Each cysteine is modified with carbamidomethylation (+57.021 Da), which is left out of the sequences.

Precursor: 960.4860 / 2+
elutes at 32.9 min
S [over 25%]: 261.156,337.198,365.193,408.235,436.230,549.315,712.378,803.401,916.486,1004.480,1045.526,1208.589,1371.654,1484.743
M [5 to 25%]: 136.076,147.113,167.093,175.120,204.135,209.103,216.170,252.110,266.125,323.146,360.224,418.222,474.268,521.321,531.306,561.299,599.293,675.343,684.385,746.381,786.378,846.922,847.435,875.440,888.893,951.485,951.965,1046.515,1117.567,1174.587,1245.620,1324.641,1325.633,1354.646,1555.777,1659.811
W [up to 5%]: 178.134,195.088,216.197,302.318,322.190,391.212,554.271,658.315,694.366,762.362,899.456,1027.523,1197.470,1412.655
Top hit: LGGHAIYYELGANSNVGGK
Confidence: firm, 99%
Modified residues: none | Chemical formula: C85H130N24O27 | Calculated mass: 1918.9537 Da | From protein: ornithine carbamoyltransferase (QR46_4600, A0A132NMX2) | Position in protein: 86-104 | Species: Giardia duodenalis | Order not fixed by the main ion series: L1-G3
Interpreted peaks: 436.230 [b5], 549.315 [b6], 1371.654 [y13], 1208.589 [y12], 803.401 [y9], 261.156 [y3], 365.193 [b4], 712.378 [b7], 408.235 [a5], 337.198 [a4], 1484.743 [y14], 1045.526 [y11], 916.486 [y10], 1004.480 [b9], 521.321 [a6], 1555.777 [y15], 875.440 [b8], 675.343 [y7], 323.146 [internal GGHA], 1117.567 [b10], 561.299 [y6], 360.224 [y4], 746.381 [y8], 474.268 [y5], 684.385 [a7], 951.485 [parent-H2O(2+)], 204.135 [y2], 1245.620 [b12], 1174.587 [b11], 136.076 [imm. Y], 209.103 [internal HA], 846.922 [y16(2+)], 951.965 [parent-NH3(2+)], 418.222 [b5-H2O], 252.110 [internal GGH], 147.113 [y1], 531.306 [b6-H2O], 1659.811 [b16], 167.093 [internal GH-CO], 266.125 [internal GHA], 786.378 [y9-NH3], 195.088 [internal GH], 694.366 [b7-H2O], 1027.523 [y11-H2O], 658.315 [y7-NH3], 322.190 [internal HAI], 899.456 [y10-NH3]

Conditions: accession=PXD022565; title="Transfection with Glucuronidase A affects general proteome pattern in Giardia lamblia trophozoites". Sample organism: Giardia duodenalis assemblage B. Experimental condition: strain: WBC6; material: trophozoites; genotype: wild type (untransfected); medium: modified TYI-S-33. The proteins had been digested by trypsin. Mass spectrometer: Q Exactive HF. Fragmentation method: HCD.